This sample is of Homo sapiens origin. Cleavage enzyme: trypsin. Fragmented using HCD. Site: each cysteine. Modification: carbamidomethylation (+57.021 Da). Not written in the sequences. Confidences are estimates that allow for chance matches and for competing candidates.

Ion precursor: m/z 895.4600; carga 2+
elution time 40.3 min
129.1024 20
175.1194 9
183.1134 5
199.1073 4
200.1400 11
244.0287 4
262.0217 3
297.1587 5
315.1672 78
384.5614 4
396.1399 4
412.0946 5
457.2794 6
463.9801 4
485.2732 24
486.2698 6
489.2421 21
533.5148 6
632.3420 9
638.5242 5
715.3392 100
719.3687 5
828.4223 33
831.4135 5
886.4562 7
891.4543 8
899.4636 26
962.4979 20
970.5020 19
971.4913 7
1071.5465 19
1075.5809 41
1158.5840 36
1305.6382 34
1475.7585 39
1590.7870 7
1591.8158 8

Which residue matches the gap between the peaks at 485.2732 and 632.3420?
The residue matching the gap of 147.0688 is phenylalanine (F), residue mass 147.0684.

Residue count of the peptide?
Number of residues: 17.

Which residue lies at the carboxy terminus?
Arginine, i.e. R.

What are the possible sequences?
KAN(+0.98)GIFSTAALPENAER
Posterior probability: 99%

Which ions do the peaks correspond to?
175.1194 -> y1; 183.1134 -> b2-NH3; 200.1400 -> b2; 297.1587 -> b3-H2O; 315.1672 -> b3; 457.2794 -> a5; 485.2732 -> b5; 489.2421 -> y4; 632.3420 -> b6; 715.3392 -> y6; 719.3687 -> b7; 828.4223 -> y7; 831.4135 -> y16²⁺; 886.4562 -> prec-H2O²⁺; 891.4543 -> b9; 899.4636 -> y8; 962.4979 -> b10; 970.5020 -> y9; 1071.5465 -> y10; 1075.5809 -> b11; 1158.5840 -> y11; 1305.6382 -> y12; 1475.7585 -> y14; 1590.7870 -> y15

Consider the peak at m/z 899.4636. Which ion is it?
At m/z 899.4636: y8, corresponding to the last 8 residues (ALPENAER), charge 1+.

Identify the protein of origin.
Tyrosine-protein phosphatase non-receptor type 14 (PTPN14, Q15678), residues 920 to 936.

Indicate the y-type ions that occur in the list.
y1, y4, y6, y7, y8, y9, y10, y11, y12, y14, y15 and y16.

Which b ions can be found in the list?
b2, b3, b5, b6, b7, b9, b10 and b11.